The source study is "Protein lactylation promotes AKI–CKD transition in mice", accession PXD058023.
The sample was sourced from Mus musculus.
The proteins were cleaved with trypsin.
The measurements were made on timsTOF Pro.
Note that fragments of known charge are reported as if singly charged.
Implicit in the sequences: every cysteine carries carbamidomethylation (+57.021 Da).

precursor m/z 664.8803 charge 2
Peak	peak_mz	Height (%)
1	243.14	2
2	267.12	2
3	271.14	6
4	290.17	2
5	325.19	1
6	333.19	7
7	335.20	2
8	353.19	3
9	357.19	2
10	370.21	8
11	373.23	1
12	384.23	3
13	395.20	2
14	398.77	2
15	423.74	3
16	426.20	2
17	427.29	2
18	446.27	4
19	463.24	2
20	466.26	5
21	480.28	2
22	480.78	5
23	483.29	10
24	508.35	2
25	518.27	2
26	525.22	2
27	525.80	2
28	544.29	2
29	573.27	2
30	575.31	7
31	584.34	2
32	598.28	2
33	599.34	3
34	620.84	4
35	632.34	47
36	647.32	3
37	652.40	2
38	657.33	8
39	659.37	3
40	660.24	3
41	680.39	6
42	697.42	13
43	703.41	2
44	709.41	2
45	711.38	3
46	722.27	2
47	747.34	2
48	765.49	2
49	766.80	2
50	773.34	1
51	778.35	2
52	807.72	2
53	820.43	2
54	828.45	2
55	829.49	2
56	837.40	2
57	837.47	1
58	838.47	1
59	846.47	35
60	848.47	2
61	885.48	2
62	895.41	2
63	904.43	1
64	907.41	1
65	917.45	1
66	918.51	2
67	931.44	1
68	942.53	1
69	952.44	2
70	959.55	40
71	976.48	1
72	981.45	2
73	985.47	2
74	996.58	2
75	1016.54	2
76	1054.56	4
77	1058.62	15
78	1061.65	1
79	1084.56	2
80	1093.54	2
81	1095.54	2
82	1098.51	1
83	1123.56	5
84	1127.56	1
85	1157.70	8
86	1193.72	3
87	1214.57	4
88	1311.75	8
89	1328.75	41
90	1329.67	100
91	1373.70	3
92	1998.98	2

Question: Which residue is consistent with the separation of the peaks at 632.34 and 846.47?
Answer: The peaks are 214.13 apart, matching lysine (K) with hydroxyisobutyrylation with residue mass 214.13.

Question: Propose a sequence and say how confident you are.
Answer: GNVVLK(hib)GELSAR, probability 0.90

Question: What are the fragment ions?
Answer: 632.34 is y6, 1328.75 is prec, 959.55 is y8, 846.47 is y7, 1058.62 is y9, 697.42 is b6, 483.29 is b5, 370.21 is b4, 1157.70 is y10, 575.31 is y5, 333.19 is y3, 680.39 is b6-NH3, 271.14 is b3, 466.26 is b5-NH3, 446.27 is y4, 353.19 is b4-NH3, 423.74 is y7(2+), 243.14 is a3, 996.58 is b9, 480.28 is y8(2+), 427.29 is VLK(hib) internal, 828.45 is y7-H2O, 942.53 is y8-NH3

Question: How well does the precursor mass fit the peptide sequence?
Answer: Theory gives m/z 664.8803; the error is then +0.1 ppm.

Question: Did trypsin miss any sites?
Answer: The peptide contains none.

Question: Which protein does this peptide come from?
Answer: Rab3 GTPase-activating protein catalytic subunit (Rab3gap1, Q80UJ7), residues 717 to 728.